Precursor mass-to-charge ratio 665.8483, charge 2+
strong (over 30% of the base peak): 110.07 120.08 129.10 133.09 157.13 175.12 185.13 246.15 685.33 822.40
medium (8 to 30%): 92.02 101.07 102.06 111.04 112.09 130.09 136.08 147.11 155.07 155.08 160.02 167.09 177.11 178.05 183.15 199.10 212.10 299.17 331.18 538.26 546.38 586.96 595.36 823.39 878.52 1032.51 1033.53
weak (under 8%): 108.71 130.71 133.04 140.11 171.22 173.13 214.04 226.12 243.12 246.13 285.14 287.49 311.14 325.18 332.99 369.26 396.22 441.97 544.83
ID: LANPLHFYEAR
How sure: firm, 99%
Modifications: none
Molecular formula: C62H91N17O16
Mass error: -0.7 ppm
Matched intensity: 54%
Backbone bonds with an ion: 8 of 10
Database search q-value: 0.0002
Species: Homo sapiens
Residues the ladder does not order: L1-A2, Y8-E9
Annotated peaks: Imm-E at 102.06 | Imm-H at 110.07 | Imm-R-NH3 at 112.09 | Imm-F at 120.08 | Imm-Y at 136.08 | a2 at 157.13 | y1 at 175.12 | b2 at 185.13 | internal-NP at 212.10 | y2 at 246.15 | internal-HF at 285.14 | b3 at 299.17 | internal-FY at 311.14 | internal-NPL at 325.18 | b4 at 396.22 | y4 at 538.26 | y5 at 685.33 | y6 at 822.40 | y8 at 1032.51

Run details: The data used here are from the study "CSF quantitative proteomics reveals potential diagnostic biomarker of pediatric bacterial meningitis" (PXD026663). Sample species: Homo sapiens. Experimental condition: material: cerebrospinal fluid. The digesting enzyme was trypsin. The data come from Q Exactive. The software merged each recognised isotope cluster into one peak at charge 1.